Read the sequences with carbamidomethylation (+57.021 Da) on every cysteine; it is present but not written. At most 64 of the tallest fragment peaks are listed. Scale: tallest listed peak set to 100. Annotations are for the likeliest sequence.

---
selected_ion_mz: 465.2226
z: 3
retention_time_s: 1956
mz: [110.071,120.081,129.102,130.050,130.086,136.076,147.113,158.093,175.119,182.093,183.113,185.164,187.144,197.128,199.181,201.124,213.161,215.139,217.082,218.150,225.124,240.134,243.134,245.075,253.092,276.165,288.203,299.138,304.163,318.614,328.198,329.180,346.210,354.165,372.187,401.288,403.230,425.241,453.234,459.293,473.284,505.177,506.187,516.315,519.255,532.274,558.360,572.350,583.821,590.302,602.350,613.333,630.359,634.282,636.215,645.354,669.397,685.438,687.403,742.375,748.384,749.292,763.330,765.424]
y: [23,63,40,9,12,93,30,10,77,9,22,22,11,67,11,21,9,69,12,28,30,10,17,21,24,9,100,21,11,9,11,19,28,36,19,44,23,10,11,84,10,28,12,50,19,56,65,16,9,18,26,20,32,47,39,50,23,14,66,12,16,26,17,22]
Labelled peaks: 175.119: y1, 304.163: y2, 403.230: y3, 532.274: y4, 645.354: y5, 253.092: b2, 505.177: b4, 636.215: b5, 318.614: b5++, 749.292: b6, 158.093: y1-NH3, 110.071: immonium H
Putative peptide: DHHDMLLEVER 99%
Modified residues: none; Calculated mass: 1392.6456 Da; Bonds covered: 8 of 10; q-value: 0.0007; Neutral mass: 1392.646 Da; Residues whose order the peaks leave open: D1-H2, H3-D4

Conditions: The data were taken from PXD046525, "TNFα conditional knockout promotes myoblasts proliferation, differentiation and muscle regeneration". The specimen is from Mus musculus. Experimental condition: material: primary myoblasts; genotype: floxed control (Tnf flox); time: 2 days differentiation; extract: cytoplasmic protein fraction. The digest was prepared with trypsin. For these measurements the instrument was Orbitrap Exploris 480 and fragmentation was done by HCD.